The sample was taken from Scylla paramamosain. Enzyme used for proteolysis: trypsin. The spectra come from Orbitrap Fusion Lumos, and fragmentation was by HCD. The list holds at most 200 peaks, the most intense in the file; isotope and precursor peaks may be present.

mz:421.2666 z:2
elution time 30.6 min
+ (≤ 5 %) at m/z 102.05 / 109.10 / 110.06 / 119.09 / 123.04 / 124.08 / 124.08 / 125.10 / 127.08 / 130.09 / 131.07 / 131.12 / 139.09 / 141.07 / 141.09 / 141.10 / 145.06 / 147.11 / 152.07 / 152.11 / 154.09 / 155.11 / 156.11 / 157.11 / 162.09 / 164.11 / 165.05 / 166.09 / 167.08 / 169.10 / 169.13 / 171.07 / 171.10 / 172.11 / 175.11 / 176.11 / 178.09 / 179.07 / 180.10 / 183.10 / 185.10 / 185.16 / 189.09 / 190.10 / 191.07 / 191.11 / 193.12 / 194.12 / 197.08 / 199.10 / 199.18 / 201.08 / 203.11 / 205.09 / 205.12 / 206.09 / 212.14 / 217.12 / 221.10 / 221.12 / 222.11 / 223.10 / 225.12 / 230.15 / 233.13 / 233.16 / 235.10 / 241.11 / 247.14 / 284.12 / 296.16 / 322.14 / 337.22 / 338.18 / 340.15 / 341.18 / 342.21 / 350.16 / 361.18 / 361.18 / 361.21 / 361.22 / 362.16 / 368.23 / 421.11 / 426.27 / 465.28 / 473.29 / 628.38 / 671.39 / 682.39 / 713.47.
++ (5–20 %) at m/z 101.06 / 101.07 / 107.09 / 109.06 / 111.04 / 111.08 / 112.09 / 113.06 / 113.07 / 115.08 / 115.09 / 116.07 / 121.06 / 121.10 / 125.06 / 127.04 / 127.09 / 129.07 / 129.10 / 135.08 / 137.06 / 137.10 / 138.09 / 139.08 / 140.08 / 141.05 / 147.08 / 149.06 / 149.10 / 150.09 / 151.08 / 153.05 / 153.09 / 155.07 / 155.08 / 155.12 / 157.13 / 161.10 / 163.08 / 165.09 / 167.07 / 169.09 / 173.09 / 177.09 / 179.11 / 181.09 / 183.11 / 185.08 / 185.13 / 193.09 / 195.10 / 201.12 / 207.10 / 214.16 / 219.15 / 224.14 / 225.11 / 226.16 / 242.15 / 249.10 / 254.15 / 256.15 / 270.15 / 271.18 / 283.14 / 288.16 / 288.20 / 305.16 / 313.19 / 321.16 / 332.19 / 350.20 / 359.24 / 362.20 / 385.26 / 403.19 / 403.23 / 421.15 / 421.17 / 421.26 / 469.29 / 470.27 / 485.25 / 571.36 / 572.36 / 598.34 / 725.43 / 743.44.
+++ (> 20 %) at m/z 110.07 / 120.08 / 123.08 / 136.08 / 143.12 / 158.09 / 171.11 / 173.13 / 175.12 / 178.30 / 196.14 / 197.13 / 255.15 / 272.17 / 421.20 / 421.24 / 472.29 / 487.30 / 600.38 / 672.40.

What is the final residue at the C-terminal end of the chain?
The residue is arginine (R).

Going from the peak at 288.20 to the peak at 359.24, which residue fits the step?
The gap amounts to 71.04; the matching residue is alanine (A) at residue mass 71.04.

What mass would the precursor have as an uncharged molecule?
Subtract 1.00728 from the m/z and multiply the result by 2: 840.519 Da.

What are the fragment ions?
- 175.12: y1
- 288.20: y2
- 359.24: y3
- 487.30: y4
- 600.38: y5
- 713.47: y6
- 242.15: b2
- 157.11: y1-H2O
- 158.09: y1-NH3
- 271.18: y2-NH3
- 342.21: y3-NH3
- 469.29: y4-H2O
- 470.27: y4-NH3
- 224.14: b2-H2O
- 225.12: b2-NH3
- 337.22: b3-H2O
- 465.28: b4-H2O
- 101.07: a1
- 214.16: a2
- 313.19: internal LQA
- 426.27: internal LLQA
- 112.09: R-NH3 immonium

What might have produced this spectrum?
QLLQALR (prob. 0.98)
Likely interfering peptide: VATVSLPR [z=2] - b2 171.11, y2 272.17, y3 385.26, y4 472.29, y5 571.36, y6 672.40, y7 743.44